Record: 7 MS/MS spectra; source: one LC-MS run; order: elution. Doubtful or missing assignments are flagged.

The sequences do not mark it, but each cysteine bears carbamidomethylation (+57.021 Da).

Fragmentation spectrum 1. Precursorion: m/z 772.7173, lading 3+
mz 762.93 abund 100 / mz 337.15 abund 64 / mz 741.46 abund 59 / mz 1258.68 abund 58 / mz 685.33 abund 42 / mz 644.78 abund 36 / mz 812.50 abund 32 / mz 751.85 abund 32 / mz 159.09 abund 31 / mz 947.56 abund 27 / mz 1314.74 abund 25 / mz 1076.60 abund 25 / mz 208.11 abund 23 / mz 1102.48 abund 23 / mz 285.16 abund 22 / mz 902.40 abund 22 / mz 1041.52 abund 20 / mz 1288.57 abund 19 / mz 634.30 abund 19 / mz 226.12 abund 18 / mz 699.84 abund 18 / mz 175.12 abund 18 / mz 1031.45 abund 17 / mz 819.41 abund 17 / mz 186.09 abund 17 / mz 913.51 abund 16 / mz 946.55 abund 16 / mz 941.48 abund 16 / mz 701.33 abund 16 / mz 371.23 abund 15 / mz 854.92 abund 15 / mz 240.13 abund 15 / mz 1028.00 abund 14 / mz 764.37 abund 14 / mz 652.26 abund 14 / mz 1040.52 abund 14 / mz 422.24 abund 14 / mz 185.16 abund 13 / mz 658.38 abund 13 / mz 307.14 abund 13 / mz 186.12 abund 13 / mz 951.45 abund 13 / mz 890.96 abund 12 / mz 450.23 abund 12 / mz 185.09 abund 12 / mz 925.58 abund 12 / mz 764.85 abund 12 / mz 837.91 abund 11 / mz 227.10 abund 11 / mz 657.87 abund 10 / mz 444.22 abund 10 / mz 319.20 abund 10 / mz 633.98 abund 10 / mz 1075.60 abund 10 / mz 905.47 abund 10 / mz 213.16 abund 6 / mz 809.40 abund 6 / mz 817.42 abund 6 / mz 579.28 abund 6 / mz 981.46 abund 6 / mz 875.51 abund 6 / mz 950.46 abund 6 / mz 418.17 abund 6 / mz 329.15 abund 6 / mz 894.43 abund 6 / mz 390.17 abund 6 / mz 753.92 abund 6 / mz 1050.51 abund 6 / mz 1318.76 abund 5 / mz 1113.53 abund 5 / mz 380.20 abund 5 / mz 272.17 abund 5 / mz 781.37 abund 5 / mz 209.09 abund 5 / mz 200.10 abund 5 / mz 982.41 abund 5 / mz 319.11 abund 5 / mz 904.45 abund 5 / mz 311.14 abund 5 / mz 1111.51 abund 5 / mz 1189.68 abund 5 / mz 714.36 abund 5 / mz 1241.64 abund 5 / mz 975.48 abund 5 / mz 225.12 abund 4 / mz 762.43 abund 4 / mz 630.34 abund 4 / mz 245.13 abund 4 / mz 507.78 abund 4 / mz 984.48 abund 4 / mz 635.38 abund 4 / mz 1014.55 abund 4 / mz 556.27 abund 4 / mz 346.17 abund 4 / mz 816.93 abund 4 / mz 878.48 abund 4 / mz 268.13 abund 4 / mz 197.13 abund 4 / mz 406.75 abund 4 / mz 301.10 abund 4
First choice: SGTTSTFCGTPEYLAPEVLRK at M+2
Reliability: 90%
Modifications: only the fixed ones | Theoretical neutral mass: 2313.1311 Da | Bonds covered: 6 of 20 | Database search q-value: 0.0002 | Organism: Nematostella vectensis | Stretches of unproven order: S1-T4, S5-F7, C8-T10, P11-Y13, P16-K21
Peak annotations:
329.15,b4-H2O
371.23,y6++
406.75,y7++
657.87,y11++
658.38,y11++ M+1
741.46,y6
812.50,y7
816.93,y14++
817.42,y14++ M+1
925.58,y8
984.48,y17++
1314.74,y11

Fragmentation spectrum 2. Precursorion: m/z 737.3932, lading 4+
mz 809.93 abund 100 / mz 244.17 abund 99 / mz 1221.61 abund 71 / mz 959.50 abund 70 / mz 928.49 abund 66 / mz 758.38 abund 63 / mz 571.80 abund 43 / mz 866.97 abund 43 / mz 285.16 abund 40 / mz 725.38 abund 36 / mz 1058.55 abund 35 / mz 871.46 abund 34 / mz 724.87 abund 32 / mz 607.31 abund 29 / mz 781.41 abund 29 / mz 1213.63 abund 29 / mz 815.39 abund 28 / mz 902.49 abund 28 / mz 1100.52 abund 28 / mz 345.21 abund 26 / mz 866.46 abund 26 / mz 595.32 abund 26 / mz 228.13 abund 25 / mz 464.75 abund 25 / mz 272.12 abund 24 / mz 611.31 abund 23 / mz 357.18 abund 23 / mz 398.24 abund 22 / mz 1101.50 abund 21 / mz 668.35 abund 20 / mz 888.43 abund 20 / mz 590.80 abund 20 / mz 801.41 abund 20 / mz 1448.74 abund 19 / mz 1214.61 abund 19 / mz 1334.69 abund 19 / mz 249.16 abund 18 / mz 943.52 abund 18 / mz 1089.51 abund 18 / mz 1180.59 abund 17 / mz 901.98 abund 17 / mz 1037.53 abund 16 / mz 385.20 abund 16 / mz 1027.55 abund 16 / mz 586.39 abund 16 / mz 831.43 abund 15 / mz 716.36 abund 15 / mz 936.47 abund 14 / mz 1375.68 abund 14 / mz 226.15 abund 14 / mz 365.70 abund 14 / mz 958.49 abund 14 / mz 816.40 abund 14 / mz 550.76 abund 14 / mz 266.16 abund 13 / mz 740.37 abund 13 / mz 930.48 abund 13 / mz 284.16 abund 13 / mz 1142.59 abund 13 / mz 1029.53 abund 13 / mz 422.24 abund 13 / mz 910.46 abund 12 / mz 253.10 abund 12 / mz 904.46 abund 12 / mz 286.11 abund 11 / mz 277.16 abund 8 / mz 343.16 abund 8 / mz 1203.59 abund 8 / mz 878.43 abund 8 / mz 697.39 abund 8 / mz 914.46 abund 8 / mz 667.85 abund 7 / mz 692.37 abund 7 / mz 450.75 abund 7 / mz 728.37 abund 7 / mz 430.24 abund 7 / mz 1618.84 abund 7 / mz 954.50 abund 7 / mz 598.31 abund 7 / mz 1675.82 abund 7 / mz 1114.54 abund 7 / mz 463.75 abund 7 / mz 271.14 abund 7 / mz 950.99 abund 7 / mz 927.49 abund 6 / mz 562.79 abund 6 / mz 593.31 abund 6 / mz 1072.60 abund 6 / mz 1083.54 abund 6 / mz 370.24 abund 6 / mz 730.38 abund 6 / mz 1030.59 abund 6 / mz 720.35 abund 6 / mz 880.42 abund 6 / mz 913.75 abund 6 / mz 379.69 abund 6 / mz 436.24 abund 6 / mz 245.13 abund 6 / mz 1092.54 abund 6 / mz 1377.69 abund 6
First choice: KHTDLYLGVDALGLNIYDQNDKLTPK at M+2
Reliability: 99%
Modifications: none | Theoretical neutral mass: 2943.5342 Da | Bonds covered: 18 of 25 | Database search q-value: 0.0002 | Organism: Nematostella vectensis | Stretches of unproven order: K1-H2, T3-L5, Q19-D21, K22-L23, P25-K26
Peak annotations:
226.15,y2-H2O
228.13,internal-LN
244.17,y2
249.16,internal-LY-CO
266.16,b2
272.12,internal-GVD
277.16,internal-LY
285.16,internal-GLN
343.16,internal-GVDA
345.21,y3
379.69,b6++
385.20,internal-LGVD
398.24,internal-LGLN
436.24,b7++
463.75,y8-NH3++
464.75,b8++
562.79,b10-H2O++
571.80,b10++
586.39,y5
595.32,b5
598.31,b11-H2O++
607.31,b11++
611.31,y10++
667.85,y11++
668.35,y11++ M+1
692.37,b13++
716.36,y12-NH3++
724.87,y12++
725.38,y12++ M+1
730.38,a6
740.37,b6-H2O
758.38,b6
781.41,y13++
801.41,y14-NH3++
809.93,y14++
866.46,y15++
866.97,y15++ M+1
871.46,b7
901.98,y16++
928.49,b8
943.52,y8
950.99,y17-NH3++
959.50,y17++
1027.55,b9
1037.53,y19++
1058.55,y9
1142.59,b10
1203.59,y10-H2O
1213.63,b11
1221.61,y10
1334.69,y11
1448.74,y12
1618.84,y14

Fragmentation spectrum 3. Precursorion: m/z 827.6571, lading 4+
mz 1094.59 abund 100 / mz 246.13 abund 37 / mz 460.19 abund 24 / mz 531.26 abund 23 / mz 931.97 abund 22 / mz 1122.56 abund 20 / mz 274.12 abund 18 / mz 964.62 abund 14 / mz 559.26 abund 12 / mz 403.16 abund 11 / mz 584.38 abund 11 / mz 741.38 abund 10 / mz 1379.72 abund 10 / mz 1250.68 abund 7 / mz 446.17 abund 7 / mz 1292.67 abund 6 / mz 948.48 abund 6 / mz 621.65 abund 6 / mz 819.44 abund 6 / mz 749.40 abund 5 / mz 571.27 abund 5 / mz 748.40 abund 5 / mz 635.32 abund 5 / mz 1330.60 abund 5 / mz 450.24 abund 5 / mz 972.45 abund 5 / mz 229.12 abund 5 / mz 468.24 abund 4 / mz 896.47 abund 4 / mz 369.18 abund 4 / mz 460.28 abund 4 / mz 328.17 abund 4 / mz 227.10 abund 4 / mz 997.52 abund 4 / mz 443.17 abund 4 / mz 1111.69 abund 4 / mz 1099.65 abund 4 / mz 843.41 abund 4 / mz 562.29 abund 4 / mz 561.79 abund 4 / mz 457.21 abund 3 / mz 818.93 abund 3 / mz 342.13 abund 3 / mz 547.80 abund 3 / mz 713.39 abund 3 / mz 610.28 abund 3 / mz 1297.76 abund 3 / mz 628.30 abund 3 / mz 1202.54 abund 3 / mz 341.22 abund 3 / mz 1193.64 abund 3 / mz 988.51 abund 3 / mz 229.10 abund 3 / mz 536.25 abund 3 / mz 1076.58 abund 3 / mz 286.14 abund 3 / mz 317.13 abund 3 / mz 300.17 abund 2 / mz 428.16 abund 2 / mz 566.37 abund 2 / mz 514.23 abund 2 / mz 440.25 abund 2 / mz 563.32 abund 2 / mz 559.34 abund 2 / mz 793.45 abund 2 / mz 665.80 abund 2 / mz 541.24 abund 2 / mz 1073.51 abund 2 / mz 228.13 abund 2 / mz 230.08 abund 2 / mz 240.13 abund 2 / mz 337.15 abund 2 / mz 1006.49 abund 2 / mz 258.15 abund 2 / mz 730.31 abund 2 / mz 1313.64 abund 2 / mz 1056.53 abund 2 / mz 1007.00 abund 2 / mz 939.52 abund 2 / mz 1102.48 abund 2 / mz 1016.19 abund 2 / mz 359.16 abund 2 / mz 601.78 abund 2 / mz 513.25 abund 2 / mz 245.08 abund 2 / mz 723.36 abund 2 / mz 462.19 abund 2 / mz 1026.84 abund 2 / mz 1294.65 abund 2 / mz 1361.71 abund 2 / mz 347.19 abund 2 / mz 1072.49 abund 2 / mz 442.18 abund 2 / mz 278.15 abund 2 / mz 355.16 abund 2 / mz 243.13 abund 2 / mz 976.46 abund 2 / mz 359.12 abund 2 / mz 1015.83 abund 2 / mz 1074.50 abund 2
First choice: IDDEEKIETEQLPEDTKGIPEFWLTAMK at M+2
Reliability: 99%
Modifications: none | Theoretical neutral mass: 3304.6061 Da | Bonds covered: 16 of 27 | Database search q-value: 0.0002 | Organism: Nematostella vectensis | Stretches of unproven order: I1-D2, E4-I7, P13-E14, D15-K17, G18-I19, P20-E21, T25-A26, M27-K28
Peak annotations:
229.12,b2
278.15,y2
450.24,y4
561.79,y9++
562.29,y9++ M+1
563.32,y5
601.78,b10++
621.65,y16+++
665.80,b11++
741.38,y25++++
749.40,y6
818.93,y14++
843.41,b7
896.47,y7
931.97,y16++
972.45,b8
988.51,y17++
1073.51,b9
1122.56,y9
1202.54,b10
1292.67,y11
1330.60,b11

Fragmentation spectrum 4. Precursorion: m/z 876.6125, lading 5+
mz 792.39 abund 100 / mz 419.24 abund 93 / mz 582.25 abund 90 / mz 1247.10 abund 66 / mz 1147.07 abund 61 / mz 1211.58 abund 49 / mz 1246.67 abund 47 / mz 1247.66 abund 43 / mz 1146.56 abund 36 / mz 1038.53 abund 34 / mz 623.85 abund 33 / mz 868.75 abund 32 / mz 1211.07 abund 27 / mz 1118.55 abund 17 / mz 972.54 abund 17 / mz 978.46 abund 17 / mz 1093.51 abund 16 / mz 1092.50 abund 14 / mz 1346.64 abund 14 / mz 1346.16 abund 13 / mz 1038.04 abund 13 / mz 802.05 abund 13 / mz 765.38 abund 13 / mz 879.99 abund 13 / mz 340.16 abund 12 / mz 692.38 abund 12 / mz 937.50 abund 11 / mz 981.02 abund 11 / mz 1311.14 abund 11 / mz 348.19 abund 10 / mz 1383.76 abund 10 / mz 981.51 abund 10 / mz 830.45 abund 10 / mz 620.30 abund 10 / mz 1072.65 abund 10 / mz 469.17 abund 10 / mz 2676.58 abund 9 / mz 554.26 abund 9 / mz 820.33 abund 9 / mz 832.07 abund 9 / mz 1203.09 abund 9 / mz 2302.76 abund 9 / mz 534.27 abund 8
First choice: SHEDLPIWNFDGSSTAQAEGCN[Deamidated]SDVYLHPINIFKDPFR at M+1
Reliability: 65%
Other possibilities: SHEDLPIWNFDGSSTAQAEGCNSDVYLHPINIFKDPFR at M+2 (25%)
Either deamidation, or the instrument picked a heavier isotope.
Organism: Nematostella vectensis
Peak annotations under the best match:
340.16,b6++
419.24,y3
469.17,b4
534.27,y4
554.26,a5
582.25,b5
620.30,b10++
623.85,y10++
692.38,y11++
792.39,b7
830.45,y13++
879.99,y14++
937.50,y15++
978.46,b8
981.02,y16++
1038.53,y17++
1092.50,b9
1093.51,b9 M+1
1118.55,y18++
1147.07,y19++
1211.58,y20++
1246.67,y10
1247.10,y21++
1311.14,y22++
1346.64,y23++
1383.76,y11

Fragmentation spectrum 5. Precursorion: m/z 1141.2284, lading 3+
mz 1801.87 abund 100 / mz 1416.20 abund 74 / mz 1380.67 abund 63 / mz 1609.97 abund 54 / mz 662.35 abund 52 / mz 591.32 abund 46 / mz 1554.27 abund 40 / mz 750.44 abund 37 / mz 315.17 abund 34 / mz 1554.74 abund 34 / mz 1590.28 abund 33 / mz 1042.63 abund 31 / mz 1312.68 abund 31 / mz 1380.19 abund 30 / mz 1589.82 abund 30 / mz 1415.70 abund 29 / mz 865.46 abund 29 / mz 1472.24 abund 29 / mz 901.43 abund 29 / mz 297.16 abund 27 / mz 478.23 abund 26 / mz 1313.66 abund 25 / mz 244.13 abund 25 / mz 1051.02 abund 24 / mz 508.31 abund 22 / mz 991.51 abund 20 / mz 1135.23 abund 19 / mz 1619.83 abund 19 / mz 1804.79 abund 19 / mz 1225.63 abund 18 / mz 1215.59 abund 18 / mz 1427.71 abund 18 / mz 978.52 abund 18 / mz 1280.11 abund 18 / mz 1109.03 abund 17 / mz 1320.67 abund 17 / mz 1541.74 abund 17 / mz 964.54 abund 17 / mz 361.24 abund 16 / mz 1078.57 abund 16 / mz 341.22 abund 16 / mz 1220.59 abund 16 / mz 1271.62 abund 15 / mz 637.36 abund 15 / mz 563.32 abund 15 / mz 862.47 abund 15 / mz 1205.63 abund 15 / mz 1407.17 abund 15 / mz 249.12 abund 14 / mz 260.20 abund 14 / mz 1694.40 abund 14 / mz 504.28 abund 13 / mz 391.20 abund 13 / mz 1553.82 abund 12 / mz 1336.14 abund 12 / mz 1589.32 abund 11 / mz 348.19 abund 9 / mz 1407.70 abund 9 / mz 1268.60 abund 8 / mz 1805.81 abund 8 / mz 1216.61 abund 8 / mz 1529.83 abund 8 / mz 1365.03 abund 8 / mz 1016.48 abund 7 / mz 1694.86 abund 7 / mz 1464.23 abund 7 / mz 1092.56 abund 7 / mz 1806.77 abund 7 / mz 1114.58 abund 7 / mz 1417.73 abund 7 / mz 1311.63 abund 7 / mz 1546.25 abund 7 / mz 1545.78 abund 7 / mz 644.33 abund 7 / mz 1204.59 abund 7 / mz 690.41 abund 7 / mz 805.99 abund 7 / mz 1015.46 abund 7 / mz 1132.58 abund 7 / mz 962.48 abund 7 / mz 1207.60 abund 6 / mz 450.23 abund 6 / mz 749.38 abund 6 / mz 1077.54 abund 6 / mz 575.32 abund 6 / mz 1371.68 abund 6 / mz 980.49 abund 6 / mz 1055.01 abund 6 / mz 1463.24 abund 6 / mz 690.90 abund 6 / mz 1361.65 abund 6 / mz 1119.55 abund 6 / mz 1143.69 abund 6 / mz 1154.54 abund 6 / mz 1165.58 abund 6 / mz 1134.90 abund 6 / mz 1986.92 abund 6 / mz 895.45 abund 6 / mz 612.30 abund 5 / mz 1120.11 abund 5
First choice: DKAYLASLETLDNGKPYNDSFNVDLEFTIK at M+1
Reliability: 98%
Modifications: none | Theoretical neutral mass: 3419.6773 Da | Bonds covered: 24 of 29 | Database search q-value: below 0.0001 | Organism: Nematostella vectensis | Stretches of unproven order: D1-K2, N13-K15, P16-Y17, I29-K30
Peak annotations:
244.13,b2
249.12,internal-FT
260.20,y2
297.16,b3-H2O
315.17,b3
348.19,internal-AYL
361.24,y3
450.23,a4
478.23,b4
508.31,y4
563.32,a5
591.32,b5
637.36,y5
644.33,b6-H2O
662.35,b6
749.38,b7
750.44,y6
862.47,b8
865.46,y7
901.43,y15++
964.54,y8
991.51,b9
1051.02,y18++
1055.01,b19++
1078.57,y9
1092.56,b10
1134.90,p-H2O+++
1135.23,p-NH3+++
1205.63,b11
1215.59,y21++
1220.59,b22-NH3++
1225.63,y10
1271.62,y22-NH3++
1280.11,y22++
1312.68,y11
1320.67,b12
1336.14,b24++
1371.68,y24-NH3++
1380.19,y24++
1407.17,y25-NH3++
1415.70,y25++
1416.20,y25++ M+1
1427.71,y12
1463.24,y26-H2O++
1472.24,y26++
1541.74,y13
1619.83,b15
1801.87,y15

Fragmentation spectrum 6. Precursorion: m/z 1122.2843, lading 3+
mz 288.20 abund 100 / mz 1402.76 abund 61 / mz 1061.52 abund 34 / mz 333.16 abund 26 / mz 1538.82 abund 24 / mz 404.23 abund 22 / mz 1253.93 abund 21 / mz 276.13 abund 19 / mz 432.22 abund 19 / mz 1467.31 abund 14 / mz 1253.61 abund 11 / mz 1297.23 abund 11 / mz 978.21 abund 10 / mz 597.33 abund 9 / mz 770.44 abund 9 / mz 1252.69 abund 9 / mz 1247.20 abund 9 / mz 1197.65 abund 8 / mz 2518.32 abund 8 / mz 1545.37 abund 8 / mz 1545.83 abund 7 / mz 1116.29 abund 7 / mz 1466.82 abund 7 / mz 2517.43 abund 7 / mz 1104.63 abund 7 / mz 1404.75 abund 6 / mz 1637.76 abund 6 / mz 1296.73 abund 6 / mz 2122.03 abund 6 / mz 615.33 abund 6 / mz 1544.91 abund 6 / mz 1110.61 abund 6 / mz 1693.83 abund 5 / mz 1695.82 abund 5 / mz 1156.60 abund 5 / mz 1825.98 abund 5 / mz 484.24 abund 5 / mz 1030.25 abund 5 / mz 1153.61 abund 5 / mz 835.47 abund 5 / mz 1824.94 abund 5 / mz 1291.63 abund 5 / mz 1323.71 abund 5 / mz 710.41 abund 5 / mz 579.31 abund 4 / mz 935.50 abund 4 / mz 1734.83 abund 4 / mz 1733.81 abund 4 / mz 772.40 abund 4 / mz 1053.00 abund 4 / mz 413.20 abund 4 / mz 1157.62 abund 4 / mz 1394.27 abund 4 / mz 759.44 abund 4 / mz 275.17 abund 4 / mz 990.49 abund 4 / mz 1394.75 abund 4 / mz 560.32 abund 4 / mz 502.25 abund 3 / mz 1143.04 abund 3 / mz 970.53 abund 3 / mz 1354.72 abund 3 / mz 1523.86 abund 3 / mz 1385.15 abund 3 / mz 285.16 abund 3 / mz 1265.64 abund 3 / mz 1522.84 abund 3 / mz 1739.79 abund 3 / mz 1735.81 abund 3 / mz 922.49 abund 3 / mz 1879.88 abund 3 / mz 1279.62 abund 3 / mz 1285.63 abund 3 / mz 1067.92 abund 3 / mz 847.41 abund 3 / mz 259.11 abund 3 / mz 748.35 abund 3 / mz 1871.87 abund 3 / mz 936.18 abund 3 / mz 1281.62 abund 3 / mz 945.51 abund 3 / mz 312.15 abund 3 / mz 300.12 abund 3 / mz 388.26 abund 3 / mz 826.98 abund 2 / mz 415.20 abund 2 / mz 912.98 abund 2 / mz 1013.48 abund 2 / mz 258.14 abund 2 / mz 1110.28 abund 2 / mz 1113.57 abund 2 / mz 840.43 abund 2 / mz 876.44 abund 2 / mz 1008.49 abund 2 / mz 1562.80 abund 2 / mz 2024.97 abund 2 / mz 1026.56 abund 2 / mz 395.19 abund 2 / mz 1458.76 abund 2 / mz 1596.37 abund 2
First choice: FQGVKPDVVGEGTHFLIPWVQRPIIFDIR at M+1
Reliability: 90%
Modifications: none | Theoretical neutral mass: 3362.8292 Da | Bonds covered: 11 of 28 | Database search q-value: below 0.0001 | Organism: Nematostella vectensis | Stretches of unproven order: F1-Q2, P6-D7, G10-E11, G12-L16, P18-D27, I28-R29
Peak annotations:
259.11,b2-NH3
276.13,b2
285.16,internal-QGV
288.20,y2
312.15,internal-PDV
333.16,b3
404.23,a4
415.20,b4-NH3
432.22,b4
560.32,b5
759.44,y6-NH3
770.44,y12++
772.40,b7
826.98,y13++
912.98,b17++
970.53,b9
1030.25,y27+++
1104.63,y18++
1116.29,p-NH3+++
1156.60,b11
1197.65,y20++
1247.20,y21++
1296.73,y22++
1297.23,y22++ M+1
1394.27,y24-NH3++
1402.76,y24++
1466.82,y25++
1467.31,y25++ M+1
1522.84,y12-NH3
1523.86,y12-NH3 M+1
1538.82,b27++
1824.94,b17

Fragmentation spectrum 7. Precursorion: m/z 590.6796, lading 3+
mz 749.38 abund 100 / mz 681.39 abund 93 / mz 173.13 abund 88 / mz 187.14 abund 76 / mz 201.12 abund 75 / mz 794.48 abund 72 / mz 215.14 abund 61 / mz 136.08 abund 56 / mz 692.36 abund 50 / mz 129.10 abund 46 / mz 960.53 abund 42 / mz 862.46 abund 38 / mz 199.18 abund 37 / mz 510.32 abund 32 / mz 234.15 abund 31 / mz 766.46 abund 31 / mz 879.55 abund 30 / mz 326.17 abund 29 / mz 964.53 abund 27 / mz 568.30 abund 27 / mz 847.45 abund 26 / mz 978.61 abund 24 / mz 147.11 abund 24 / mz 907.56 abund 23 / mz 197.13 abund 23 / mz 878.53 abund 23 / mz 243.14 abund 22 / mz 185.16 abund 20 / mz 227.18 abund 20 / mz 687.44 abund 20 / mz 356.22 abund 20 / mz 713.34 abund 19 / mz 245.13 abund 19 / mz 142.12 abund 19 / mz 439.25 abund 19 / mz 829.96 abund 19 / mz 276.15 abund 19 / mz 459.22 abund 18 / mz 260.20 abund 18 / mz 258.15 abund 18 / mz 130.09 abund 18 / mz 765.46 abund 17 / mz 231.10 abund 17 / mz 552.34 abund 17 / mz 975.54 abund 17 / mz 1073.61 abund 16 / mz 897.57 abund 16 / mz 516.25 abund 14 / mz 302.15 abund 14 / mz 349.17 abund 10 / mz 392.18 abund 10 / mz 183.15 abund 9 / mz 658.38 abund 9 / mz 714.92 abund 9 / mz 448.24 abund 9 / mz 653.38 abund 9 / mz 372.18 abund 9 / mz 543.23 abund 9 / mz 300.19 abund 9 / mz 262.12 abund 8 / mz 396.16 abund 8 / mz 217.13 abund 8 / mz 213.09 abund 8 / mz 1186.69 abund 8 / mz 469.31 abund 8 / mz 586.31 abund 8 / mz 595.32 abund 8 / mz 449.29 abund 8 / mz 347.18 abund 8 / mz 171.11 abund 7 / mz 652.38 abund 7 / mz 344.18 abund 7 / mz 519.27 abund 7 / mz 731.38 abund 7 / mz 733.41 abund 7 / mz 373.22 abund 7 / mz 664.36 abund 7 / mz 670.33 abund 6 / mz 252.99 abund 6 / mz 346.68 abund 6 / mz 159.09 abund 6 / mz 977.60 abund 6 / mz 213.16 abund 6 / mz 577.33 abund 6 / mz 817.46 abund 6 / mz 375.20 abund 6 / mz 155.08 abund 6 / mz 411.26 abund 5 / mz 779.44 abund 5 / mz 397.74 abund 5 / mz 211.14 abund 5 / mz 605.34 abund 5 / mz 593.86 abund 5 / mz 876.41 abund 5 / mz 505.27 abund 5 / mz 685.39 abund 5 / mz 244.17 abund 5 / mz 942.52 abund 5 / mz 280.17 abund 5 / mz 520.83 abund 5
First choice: NKPDLLILLGPFVDSK at M+1
Reliability: 99%
Modifications: none | Theoretical neutral mass: 1768.0135 Da | Bonds covered: 11 of 15 | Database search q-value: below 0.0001 | Organism: Nematostella vectensis | Stretches of unproven order: N1-L5
Peak annotations:
129.10,y1-H2O
130.09,y1-NH3
147.11,y1
234.15,y2
302.15,internal-GPF
326.17,internal-PDL
346.68,y6++
347.18,y6++ M+1
349.17,y3
375.20,y7++
397.74,b7++
439.25,internal-PDLL
448.24,y4
459.22,internal-PFVD
552.34,internal-PDLLI
568.30,b5
595.32,y5
664.36,b6-NH3
681.39,b6
692.36,y6
731.38,y7-H2O
749.38,y7
794.48,b7
862.46,y8
907.56,b8
975.54,y9

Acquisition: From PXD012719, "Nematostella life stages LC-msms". The sample was prepared from Nematostella vectensis. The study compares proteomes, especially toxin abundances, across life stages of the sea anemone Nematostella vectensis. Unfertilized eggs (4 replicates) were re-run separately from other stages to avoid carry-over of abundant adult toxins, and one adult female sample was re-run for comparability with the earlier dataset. Protease used: trypsin. Fragmentation: HCD; instrument: Q Exactive.